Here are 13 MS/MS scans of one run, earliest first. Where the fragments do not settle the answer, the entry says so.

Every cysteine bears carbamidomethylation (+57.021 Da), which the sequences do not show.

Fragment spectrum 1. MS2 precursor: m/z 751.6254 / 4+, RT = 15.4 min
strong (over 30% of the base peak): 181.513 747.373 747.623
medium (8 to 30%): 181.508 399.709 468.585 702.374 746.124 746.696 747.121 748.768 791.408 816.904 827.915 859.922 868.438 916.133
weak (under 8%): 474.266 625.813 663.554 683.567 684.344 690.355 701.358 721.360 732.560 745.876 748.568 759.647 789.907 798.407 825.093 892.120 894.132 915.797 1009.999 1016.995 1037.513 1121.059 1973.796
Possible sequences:
1. QMAAESTARPGSAAKPGAAPGAAYGM[+15.9949]AVELR (60%)
2. something unlisted (40%)
Measured neutral mass: 3002.472 Da
Peak labels: 747.623 [prec-NH3^4 M+1]; 747.373 [prec-NH3^4]; 747.121 [prec-H2O^4]; 868.438 [b19-H2O^2]; 791.408 [y7]; 625.813 [y12^2]; 1016.995 [b23-NH3^2]; 825.093 [y26^3]

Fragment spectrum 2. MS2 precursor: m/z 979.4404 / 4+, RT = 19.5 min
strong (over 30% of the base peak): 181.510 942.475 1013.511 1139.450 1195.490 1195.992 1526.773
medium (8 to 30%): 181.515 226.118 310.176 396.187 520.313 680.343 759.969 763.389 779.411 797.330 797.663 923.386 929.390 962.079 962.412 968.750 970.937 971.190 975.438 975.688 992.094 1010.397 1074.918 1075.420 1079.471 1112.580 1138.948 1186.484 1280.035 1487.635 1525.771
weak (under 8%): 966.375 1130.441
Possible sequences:
1. KGGGEGDKGEEEAEEEDDSAEQLPAGSTVAYVCPLYK (90%)
Modified residues: only the fixed ones; Measured neutral mass: 3913.732 Da
Peak labels: 1195.992 [b23^2 M+1]; 1013.511 [y8]; 1139.450 [b22^2 M+1]; 1195.490 [b23^2]; 942.475 [y7]; 1526.773 [y14 M+1]; 680.343 [y5]; 1138.948 [b22^2]; 779.411 [y6]; 520.313 [y4]; 1525.771 [y14]; 763.389 [y14^2]; 1075.420 [b21^2 M+1]; 797.663 [b23^3 M+1]; 1010.397 [b20^2]; 1112.580 [y9]; 1074.918 [b21^2]; 226.118 [b3-NH3]; 1186.484 [b23-H2O^2]; 797.330 [b23^3]; 310.176 [y2]; 1130.441 [b22-NH3^2]

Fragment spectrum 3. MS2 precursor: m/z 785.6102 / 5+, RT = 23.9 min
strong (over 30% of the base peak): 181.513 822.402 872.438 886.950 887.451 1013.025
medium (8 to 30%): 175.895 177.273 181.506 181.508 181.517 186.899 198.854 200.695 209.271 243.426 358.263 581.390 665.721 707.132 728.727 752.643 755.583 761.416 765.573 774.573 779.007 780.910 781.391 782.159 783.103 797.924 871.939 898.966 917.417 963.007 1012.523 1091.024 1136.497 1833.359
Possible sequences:
1. AETRRDTLTQVAGEDVPLAKPDAEEVLRPFSGAAASR (60%)
2. something unlisted (40%)
Measured neutral mass: 3923.015 Da
Peak labels: 887.451 [y17^2 M+1]; 886.950 [y17^2]; 822.402 [b15^2]; 872.438 [b16^2 M+1]; 871.939 [b16^2]; 780.910 [y15^2]; 1012.523 [b19^2]

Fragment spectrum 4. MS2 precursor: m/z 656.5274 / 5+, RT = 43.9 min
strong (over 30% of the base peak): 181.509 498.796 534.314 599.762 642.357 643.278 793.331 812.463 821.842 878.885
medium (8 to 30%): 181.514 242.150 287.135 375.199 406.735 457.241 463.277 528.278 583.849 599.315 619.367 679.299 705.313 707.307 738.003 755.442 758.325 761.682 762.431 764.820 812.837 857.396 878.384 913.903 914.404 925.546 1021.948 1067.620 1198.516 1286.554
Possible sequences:
1. ERTALALGIAAVASQALGGDGASPEDVHMDAER (99%)
Modified residues: none; Measured neutral mass: 3277.601 Da
Peak labels: 821.842 [y16^2]; 812.463 [b8]; 599.762 [y10^2]; 498.796 [b10^2]; 643.278 [y11^2]; 793.331 [y15^2]; 878.885 [y17^2 M+1]; 534.314 [b11^2]; 642.357 [b6]; 707.307 [y13^2]; 463.277 [b9^2]; 878.384 [y17^2]; 762.431 [b16^2]; 1198.516 [y10]; 914.404 [y18^2 M+1]; 583.849 [b12^2]; 925.546 [b9]; 764.820 [y14^2]; 406.735 [b8^2]; 755.442 [b7]; 758.325 [y6]; 812.837 [y16-H2O^2]; 738.003 [y22^3]; 287.135 [y2-NH3]; 913.903 [y18^2]; 1067.620 [b11]; 761.682 [y23^3]; 619.367 [b13^2]; 857.396 [y7]; 375.199 [y3]; 242.150 [internal ALG]

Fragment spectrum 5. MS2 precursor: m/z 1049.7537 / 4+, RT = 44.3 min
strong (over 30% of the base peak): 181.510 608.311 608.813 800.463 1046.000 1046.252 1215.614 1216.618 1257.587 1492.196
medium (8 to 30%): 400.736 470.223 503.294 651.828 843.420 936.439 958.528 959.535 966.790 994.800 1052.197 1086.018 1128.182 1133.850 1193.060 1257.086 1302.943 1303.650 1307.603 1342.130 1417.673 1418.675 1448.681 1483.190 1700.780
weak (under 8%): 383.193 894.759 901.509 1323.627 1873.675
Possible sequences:
1. FKPTVTCNMDIGNFDKIWTDQPAVDSPCGTPTVASLGR (60%)
2. something unlisted (40%)
Measured neutral mass: 4194.986 Da
Peak labels: 608.813 [y12^2 M+1]; 800.463 [y8]; 1216.618 [y12 M+1]; 608.311 [y12^2]; 1215.614 [y12]; 1418.675 [y14 M+1]; 651.828 [y13^2]; 400.736 [y8^2]; 1417.673 [y14]; 503.294 [y5]; 1307.603 [b11]; 470.223 [internal PAVDS]; 958.528 [y10]; 901.509 [y9]; 383.193 [internal PAVD]

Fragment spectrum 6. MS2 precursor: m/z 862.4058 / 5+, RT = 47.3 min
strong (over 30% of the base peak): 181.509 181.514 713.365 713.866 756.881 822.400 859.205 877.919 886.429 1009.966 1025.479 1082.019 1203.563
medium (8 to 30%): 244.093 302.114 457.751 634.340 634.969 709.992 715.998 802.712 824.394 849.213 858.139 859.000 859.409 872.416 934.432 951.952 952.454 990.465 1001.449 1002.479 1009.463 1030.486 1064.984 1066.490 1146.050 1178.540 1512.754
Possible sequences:
1. WDVETGALLQEQQVHEDAIQDMQMSPDETHVITASLDK (90%)
Modified residues: none; Measured neutral mass: 4306.993 Da
Peak labels: 756.881 [y14^2]; 822.400 [y15^2]; 713.866 [y13^2 M+1]; 886.429 [y16^2]; 1009.966 [y18^2 M+1]; 713.365 [y13^2]; 1025.479 [b18^2]; 859.205 [prec-NH3^5 M+1]; 877.919 [y16-NH3^2]; 1203.563 [b21^2]; 1082.019 [b19^2]; 244.093 [internal QD]; 1009.463 [y18^2]; 952.454 [y17^2 M+1]; 859.000 [prec-NH3^5]; 872.416 [b8]; 634.969 [y17^3]; 1064.984 [y19-NH3^2]; 715.998 [y19^3]; 302.114 [b2]; 1146.050 [b20^2]; 634.340 [y6]; 1512.754 [y14]; 859.409 [b15-NH3^2]; 951.952 [y17^2]

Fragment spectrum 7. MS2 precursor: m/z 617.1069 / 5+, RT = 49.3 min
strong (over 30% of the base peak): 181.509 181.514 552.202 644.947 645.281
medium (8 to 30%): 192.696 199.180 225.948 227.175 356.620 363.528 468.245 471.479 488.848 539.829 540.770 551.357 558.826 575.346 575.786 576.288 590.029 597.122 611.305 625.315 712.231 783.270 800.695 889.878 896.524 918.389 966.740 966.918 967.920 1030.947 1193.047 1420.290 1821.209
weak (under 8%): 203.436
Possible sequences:
1. LLLGLTAPLEGAPGGEDIRPWAAACGCCR (90%)
Modified residues: only the fixed ones; Measured neutral mass: 3080.498 Da
Peak labels: 645.281 [y17^3 M+1]; 644.947 [y17^3]; 552.202 [y4]; 712.231 [y5]; 783.270 [y6]; 356.620 [y5^2]; 918.389 [y16^2]; 199.180 [a2]; 227.175 [b2]; 889.878 [y15^2]; 966.918 [y17^2]; 1030.947 [y19^2]; 800.695 [y22^3]; 468.245 [internal PLEGA]

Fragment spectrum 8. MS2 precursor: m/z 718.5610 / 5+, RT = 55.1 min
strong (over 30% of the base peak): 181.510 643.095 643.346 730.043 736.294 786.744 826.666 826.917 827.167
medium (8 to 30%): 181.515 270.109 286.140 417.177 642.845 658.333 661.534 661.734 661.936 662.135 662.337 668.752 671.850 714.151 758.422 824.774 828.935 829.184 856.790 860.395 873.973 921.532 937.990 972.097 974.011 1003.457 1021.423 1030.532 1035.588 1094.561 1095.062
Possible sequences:
1. GDLPGDFGFDPLGLGANAESLKWFKESELVHSR (60%)
2. something unlisted (40%)
Measured neutral mass: 3587.769 Da
Peak labels: 786.744 [y21^3]; 730.043 [y19^3]; 661.734 [y30^5 M+1]; 856.790 [y23^3]; 1095.062 [y19^2 M+1]; 661.936 [y30^5 M+2]; 417.177 [internal PGDF]; 270.109 [internal PGD]; 661.534 [y30^5]; 286.140 [b3]; 937.990 [y15^2]; 1094.561 [y19^2]; 1021.423 [b10]; 662.135 [y30^5 M+3]; 1030.532 [y17^2]

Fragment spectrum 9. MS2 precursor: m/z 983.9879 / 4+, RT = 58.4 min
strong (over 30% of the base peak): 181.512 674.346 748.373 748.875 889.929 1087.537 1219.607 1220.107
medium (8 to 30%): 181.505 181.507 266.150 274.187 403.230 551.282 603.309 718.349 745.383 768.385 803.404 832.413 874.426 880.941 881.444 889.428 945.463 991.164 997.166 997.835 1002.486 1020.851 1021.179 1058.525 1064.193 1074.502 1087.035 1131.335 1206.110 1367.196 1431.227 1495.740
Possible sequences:
1. REWREWLTMFVAGDPQLGPPAPPVGAEAEAAEAEVR (90%)
Modified residues: none; Measured neutral mass: 3931.922 Da
Peak labels: 1220.107 [b21^2 M+1]; 748.875 [y15^2 M+1]; 748.373 [y15^2]; 889.929 [b14^2 M+1]; 674.346 [y6]; 1219.607 [b21^2]; 745.383 [y7]; 889.428 [b14^2]; 1495.740 [y15]; 881.444 [y18^2 M+1]; 603.309 [y5]; 945.463 [y9]; 874.426 [y8]; 1058.525 [b17^2]; 403.230 [y3]; 1087.035 [b18^2]; 803.404 [b12^2]; 274.187 [y2]; 880.941 [y18^2]; 551.282 [internal PPVGAE]; 718.349 [b10^2]; 832.413 [y17^2]; 1074.502 [y10]; 266.150 [internal PPA]

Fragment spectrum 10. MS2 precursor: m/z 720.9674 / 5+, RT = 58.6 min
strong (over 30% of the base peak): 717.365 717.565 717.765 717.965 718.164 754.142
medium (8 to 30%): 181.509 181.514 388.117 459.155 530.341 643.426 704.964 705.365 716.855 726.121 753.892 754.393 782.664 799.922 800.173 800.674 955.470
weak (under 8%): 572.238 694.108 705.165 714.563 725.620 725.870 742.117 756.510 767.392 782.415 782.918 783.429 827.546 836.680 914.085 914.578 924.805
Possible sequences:
1. QEM[+15.9949]ALLQEVDKPGSEIDHYVEQMSALLNIKR (60%)
2. something unlisted (40%)
Measured neutral mass: 3599.801 Da
Peak labels: 717.765 [prec-NH3^5 M+1]; 717.965 [prec-NH3^5 M+2]; 717.565 [prec-NH3^5]; 717.365 [prec-H2O^5]; 718.164 [prec-NH3^5 M+3]; 388.117 [b3-NH3]; 643.426 [y5]; 459.155 [b4-NH3]; 530.341 [y4]; 827.546 [y7]; 756.510 [y6]; 914.578 [y8]; 572.238 [b5-NH3]; 767.392 [y20^3]

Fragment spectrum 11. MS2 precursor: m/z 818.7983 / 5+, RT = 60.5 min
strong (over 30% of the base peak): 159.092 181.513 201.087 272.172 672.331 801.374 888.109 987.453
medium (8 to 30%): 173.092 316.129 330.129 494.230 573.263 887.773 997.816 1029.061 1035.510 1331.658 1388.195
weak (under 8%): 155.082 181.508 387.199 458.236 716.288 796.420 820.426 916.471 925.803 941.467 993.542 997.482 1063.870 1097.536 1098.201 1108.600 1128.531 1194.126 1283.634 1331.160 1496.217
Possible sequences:
1. AEEPPIVVALDAHEALNREFLAGTNGCDIWEVDADPR (90%)
Modified residues: only the fixed ones; Measured neutral mass: 4088.955 Da
Peak labels: 272.172 [y2]; 987.453 [y8]; 201.087 [b2]; 159.092 [W immonium]; 801.374 [y7]; 672.331 [y6]; 573.263 [y5]; 173.092 [a2]; 330.129 [b3]; 997.816 [b28^3 M+1]; 494.230 [y8^2]; 316.129 [internal WE]; 458.236 [y4]; 997.482 [b28^3]; 387.199 [y3]

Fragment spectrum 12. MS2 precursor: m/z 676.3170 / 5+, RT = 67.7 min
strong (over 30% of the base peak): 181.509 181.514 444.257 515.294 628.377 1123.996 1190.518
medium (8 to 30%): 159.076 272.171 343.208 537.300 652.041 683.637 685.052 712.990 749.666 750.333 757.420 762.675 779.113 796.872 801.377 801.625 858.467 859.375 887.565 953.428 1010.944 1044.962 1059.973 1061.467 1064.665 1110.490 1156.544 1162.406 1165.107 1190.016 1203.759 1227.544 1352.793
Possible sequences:
1. ASAEESMAHEYFALLHMEAQMAATELATAPR (90%)
Modified residues: none; Measured neutral mass: 3376.549 Da
Peak labels: 515.294 [y5]; 444.257 [y4]; 1123.996 [b20^2]; 628.377 [y6]; 749.666 [b20^3]; 858.467 [y8]; 343.208 [y3]; 159.076 [b2]; 757.420 [y7]; 1059.973 [b19^2]; 272.171 [y2]

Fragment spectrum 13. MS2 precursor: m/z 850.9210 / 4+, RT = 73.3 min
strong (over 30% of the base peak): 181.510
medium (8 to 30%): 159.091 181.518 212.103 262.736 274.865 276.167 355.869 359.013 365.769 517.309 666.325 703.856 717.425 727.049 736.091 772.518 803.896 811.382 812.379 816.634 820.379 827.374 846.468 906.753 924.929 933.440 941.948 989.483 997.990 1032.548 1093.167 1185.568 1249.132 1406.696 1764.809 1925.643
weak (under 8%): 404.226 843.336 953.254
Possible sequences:
1. ATLGM[+15.9949]LPQAHTCDNLLELPNYWESLLQTR (90%)
Modified residues: oxidation on M5; Measured neutral mass: 3399.655 Da
Peak labels: 517.309 [y4]; 717.425 [y6]; 1032.548 [y8]; 703.856 [y11^2]; 846.468 [y7]; 997.990 [b18^2]; 1406.696 [y11]; 989.483 [b18-NH3^2]; 276.167 [y2]; 159.091 [W immonium]; 820.379 [b15^2]; 811.382 [b15-H2O^2]; 404.226 [y3]

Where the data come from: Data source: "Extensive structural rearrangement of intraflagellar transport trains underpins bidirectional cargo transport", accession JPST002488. The sample analysed here came from Chlamydomonas reinhardtii. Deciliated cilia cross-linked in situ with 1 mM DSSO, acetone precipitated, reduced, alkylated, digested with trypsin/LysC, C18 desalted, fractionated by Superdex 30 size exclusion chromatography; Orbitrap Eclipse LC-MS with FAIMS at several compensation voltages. Conditions of this sample: strain: CC-4422 (dhc1b-3, mt+); genotype: dhc1b-3 temperature-sensitive dynein-2 heavy chain mutant; material: cilia; treatment: 34 °C for 10 hours, in situ DSSO cross-linking; medium: Tris-acetate-phosphate (TAP); extract: DSSO cross-linked peptides, size exclusion chromatography fraction; fraction: SEC A4. The sample was digested using trypsin. Mass spectrometer: Orbitrap Eclipse.